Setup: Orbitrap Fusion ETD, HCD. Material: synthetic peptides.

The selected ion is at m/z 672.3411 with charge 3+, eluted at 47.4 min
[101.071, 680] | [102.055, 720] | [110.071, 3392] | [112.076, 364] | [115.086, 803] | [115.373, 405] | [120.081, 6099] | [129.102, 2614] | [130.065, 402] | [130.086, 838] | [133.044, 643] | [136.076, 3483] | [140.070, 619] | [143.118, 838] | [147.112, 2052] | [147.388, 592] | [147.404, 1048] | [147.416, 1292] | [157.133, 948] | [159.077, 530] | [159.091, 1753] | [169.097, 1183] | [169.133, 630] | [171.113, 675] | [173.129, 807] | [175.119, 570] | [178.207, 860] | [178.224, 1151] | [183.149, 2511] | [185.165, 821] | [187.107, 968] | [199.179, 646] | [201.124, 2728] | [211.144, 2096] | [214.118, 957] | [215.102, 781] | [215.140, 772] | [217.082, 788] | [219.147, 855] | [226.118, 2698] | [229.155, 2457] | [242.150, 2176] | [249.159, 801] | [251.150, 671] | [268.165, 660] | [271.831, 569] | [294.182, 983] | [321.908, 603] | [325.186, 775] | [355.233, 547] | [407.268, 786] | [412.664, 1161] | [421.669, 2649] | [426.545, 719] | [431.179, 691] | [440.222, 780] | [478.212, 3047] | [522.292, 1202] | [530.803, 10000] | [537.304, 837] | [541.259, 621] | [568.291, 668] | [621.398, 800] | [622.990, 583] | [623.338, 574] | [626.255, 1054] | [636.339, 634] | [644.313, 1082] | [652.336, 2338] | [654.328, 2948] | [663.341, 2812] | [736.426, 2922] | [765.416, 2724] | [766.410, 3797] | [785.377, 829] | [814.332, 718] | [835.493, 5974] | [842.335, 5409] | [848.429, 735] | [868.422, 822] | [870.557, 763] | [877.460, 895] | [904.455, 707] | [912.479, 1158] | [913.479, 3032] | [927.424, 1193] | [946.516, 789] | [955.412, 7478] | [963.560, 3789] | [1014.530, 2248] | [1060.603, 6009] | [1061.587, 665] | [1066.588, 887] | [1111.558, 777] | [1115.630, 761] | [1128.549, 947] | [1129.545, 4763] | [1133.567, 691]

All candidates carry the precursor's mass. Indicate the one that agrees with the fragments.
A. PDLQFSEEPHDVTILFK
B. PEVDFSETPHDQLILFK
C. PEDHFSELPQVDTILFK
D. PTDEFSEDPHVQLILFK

C, that is, PEDHFSELPQVDTILFK. How many b and y ions does each candidate match? 5 for A, 3 for B, 14 for C and 3 for D.

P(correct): 99%
Labelled peaks: 101.071 [imm(Q)]; 102.055 [imm(E)]; 110.071 [imm(H)]; 120.081 [imm(F)]; 129.102 [y1-18]; 130.086 [y1-17]; 147.112 [y1]; 183.149 [internal LP-28]; 187.107 [internal VD-28]; 211.144 [internal LP]; 215.102 [internal VD]; 215.140 [internal TI]; 217.082 [internal SE]; 226.118 [internal PQ]; 294.182 [y2]; 325.186 [internal PQV]; 407.268 [y3]; 412.664 [b7-18^2]; 421.669 [b7^2]; 478.212 [b8^2]; 522.292 [y9-17^2]; 530.803 [y9^2]; 541.259 [internal PQVDT]; 621.398 [y5]; 626.255 [b5]; 736.426 [y6]; 814.332 [a7]; 835.493 [y7]; 842.335 [b7]; 927.424 [a8]; 946.516 [y8-17]; 955.412 [b8]; 963.560 [y8]; 1060.603 [y9]